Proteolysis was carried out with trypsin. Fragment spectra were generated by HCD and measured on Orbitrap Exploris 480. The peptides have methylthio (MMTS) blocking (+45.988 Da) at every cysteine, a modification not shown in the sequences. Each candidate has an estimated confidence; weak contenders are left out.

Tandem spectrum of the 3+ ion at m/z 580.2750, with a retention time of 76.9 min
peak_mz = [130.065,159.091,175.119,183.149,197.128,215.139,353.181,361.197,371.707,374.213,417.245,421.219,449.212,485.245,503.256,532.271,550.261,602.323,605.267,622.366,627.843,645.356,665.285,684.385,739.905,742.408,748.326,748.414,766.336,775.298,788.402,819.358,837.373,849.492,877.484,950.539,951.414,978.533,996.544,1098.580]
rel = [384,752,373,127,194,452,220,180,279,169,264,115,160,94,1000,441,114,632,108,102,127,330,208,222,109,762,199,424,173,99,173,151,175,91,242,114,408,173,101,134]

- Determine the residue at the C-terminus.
  Arginine [R].

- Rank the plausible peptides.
  (-17.03)-QSLHTDTANWVEQAR
Probability correct: 99%
Lower-ranked matches: -

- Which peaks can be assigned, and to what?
  159.091,W immonium
175.119,y1
374.213,y3
421.219,a4
449.212,b4
485.245,y4-H2O
503.256,y4
550.261,b5
602.323,y5
665.285,b6
748.326,b7-H2O
766.336,b7
788.402,y6
819.358,b8-H2O
837.373,b8
951.414,b9
Apparently also in the isolation window: ELQLRPSATPLDLER, charge 3, m/z 579.99; its peaks: y3 417.245, y4 532.271, y5 645.356, y6 742.408, b9 996.544, y10 1098.580